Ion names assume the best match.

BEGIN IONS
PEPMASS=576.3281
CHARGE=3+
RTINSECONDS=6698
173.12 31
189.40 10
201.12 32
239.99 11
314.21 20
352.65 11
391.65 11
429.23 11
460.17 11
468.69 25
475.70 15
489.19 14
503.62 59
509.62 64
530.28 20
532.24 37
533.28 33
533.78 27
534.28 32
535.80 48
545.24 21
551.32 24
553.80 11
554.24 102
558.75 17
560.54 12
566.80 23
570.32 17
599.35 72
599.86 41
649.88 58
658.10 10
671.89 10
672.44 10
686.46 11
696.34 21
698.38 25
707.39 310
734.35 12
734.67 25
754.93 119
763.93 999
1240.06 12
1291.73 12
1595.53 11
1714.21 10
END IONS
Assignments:
599.35: y11++
649.88: y12++ +T
707.39: y13++ +D
763.93: y14++ +I
509.62: y14+++
314.21: b3 +SII
429.23: b4 +D
530.28: b5 +T
698.38: y13-H2O++
754.93: y14-H2O++
570.32: prec-H2O+++
ID: SIIDTPGILSGEKQRI
Assignment confidence: 90%
Runners-up: none found
Calculated monoisotopic mass: 1725.9625 Da
Intensity explained: 68%
Cleavages seen: 4 of 15
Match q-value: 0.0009
Organism: Homo sapiens
Observed mass: 1725.962 Da
Order taken from the database: S1-I2, P6-I16

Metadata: Sample origin: Homo sapiens. Experimental condition: material: peripheral blood mononuclear cells; clinical group: acute myeloid leukemia; extract: HLA-bound peptides (immunoprecipitation). Measurement was carried out with no protease digestion. MS2 fragmentation method: CID.